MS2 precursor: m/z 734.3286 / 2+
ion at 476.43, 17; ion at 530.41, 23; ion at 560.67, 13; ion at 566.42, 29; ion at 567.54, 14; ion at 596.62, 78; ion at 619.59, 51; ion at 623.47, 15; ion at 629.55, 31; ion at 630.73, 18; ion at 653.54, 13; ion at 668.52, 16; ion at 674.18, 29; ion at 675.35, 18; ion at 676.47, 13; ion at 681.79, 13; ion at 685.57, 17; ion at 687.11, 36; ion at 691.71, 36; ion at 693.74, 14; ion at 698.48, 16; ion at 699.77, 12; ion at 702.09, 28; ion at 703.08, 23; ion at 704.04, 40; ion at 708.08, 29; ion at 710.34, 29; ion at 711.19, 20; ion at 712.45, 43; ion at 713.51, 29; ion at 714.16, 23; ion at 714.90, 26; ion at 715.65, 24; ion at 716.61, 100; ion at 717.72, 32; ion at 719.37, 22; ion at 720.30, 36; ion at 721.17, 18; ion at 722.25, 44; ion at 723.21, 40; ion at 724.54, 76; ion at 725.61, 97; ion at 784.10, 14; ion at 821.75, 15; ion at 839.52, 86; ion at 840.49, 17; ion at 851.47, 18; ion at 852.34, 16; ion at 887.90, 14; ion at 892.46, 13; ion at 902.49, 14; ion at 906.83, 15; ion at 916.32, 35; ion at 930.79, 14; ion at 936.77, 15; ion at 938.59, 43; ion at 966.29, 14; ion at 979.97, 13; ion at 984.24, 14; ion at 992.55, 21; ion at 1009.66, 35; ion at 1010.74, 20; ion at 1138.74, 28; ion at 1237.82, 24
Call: MVVEAVTDM(+15.99)GEDR
How sure: high, 99%
PTMs: oxidation on M9; Elemental formula: C58H98N16O24S2; Error: +3.1 ppm; Intensity explained: 28%; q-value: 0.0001; Protein: T-complex protein 1 subunit eta (SELMODRAFT_168086, D8R5K9); Location: 180-192; Measured neutral mass: 1466.643 Da
Identified fragments:
m/z 476.43: y(4)
m/z 530.41: b(5)
m/z 619.59: y(11)^2
m/z 623.47: y(5)
m/z 629.55: b(6)
m/z 725.61: p-18^2
m/z 839.52: y(7)
m/z 840.49: y(7) M+1
m/z 938.59: y(8)
m/z 992.55: b(9) or y(9)-17
m/z 1009.66: y(9)
m/z 1010.74: y(9) M+1
m/z 1138.74: y(10)
m/z 1237.82: y(11)

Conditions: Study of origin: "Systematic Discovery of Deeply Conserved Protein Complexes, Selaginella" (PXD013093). The sample analysed here came from Selaginella moellendorffii. Native extract in Tris/NaCl/NP40 buffer; SEC or triple-column ion exchange (PolyWax, PolyWax, PolyCAT) HPLC fractionation; SP3 or ultrafiltration buffer exchange, reduction/alkylation, trypsin digest, C18 desalting; 75 min data-dependent LC-MS/MS on Orbitrap Fusion/Lumos. Sample details: run type: fraction series; material: green tissue; extract: native protein extract, size exclusion chromatography; fraction: SEC fraction 26. The digestion used trypsin. Acquisition was done on Orbitrap Fusion Lumos. Fragment masses are of low resolution, good to about 0.5 m/z.